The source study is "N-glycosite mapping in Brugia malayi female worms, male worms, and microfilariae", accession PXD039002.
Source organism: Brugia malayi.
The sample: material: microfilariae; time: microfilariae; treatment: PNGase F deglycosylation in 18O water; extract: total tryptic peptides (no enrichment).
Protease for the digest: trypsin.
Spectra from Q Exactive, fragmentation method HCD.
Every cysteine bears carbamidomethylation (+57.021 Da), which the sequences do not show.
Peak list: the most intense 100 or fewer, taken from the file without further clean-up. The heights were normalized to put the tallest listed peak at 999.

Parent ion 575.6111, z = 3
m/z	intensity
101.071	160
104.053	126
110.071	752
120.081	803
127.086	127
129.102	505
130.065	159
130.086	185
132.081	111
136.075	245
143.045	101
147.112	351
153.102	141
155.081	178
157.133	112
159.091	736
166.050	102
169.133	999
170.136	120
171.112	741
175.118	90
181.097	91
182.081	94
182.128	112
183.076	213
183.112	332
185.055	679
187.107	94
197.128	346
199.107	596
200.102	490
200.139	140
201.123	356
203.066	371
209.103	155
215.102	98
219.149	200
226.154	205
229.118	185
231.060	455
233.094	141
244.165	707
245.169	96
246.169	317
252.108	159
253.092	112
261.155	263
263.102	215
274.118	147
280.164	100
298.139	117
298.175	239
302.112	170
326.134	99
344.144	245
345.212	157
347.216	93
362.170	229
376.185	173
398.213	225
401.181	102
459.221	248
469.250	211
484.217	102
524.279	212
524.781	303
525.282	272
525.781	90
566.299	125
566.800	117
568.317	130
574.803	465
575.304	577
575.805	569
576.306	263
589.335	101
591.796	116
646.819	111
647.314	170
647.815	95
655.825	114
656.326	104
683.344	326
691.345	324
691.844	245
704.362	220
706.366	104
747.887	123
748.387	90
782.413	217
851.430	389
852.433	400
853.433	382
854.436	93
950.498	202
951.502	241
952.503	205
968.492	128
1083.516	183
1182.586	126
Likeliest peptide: DDLAQVDWVDVAHNK, high
Molecular formula: C75H113N21O26
Precursor mass error: -2.9 ppm
Cleavages seen: 13 of 14
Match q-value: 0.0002
Source protein: Transcription elongation factor SPT5 (bma-spt-5, A0A0K0JGQ4)
Protein's organism: Brugia malayi
Precursor neutral mass: 1723.811 Da
Order not shown by the fragments: none
Peak labels:
- immonium Q, 101.071
- immonium H, 110.071
- y1-H2O, 129.102
- y1-NH3, 130.086
- y1, 147.112
- immonium W, 159.091
- a2, 203.066
- b2, 231.060
- y2, 261.155
- b3-H2O, 326.134
- b3, 344.144
- y3, 398.213
- VDW internal, 401.181
- y4, 469.250
- y5, 568.317
- y10²⁺, 591.796
- y11-H2O²⁺, 646.819
- y11-NH3²⁺, 647.314
- y11-NH3²⁺ iso1, 647.815
- y11²⁺, 655.825
- y11²⁺ iso1, 656.326
- y6, 683.344
- y12²⁺, 691.345
- y12²⁺ iso1, 691.844
- y13²⁺, 747.887
- y13²⁺ iso1, 748.387
- y7, 782.413
- y8, 968.492
- y9, 1083.516
- y10, 1182.586
Looks chimeric with: TPVFDIMTPK [z=2] - b2 199.107, y2 244.165, b3 298.175, y3 345.212, y5 589.335, y6 704.362, y7 851.430, y8 950.498